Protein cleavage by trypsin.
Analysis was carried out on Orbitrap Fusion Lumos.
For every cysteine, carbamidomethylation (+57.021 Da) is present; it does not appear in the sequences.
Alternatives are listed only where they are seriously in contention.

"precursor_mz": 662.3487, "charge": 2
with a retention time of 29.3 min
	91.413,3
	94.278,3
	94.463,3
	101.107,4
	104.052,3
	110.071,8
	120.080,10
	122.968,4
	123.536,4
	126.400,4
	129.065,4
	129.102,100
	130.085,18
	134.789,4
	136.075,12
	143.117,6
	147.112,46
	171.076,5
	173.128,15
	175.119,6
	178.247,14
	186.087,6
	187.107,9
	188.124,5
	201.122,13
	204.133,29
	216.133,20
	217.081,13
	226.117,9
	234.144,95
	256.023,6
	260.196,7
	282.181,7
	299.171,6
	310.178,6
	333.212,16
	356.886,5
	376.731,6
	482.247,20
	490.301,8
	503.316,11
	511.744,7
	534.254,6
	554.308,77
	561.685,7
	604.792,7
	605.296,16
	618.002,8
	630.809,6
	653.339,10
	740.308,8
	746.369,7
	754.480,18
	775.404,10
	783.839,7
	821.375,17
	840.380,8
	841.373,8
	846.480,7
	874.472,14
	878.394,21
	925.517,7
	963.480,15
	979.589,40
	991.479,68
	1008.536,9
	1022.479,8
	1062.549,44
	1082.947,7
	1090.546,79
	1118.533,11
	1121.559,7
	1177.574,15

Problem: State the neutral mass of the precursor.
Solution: It comes to 1322.683 Da, via (m/z − 1.00728) × 2.

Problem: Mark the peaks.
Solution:
147.112: y1
234.144: y2
333.212: y3
503.316: y5
1008.536: y9
554.308: y10++
217.081: b2
821.375: b7
878.394: b8
991.479: b9
1090.546: b10
1177.574: b11
129.102: y1-H2O
130.085: y1-NH3
216.133: y2-H2O
963.480: a9
1062.549: a10
653.339: p-H2O++
187.107: internal-VS
101.107: immonium K
136.075: immonium Y

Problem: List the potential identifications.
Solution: TDVGRYEGLVSK
How sure: 99%

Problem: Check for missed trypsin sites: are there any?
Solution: Cleavage was missed after R5, for a total of 1.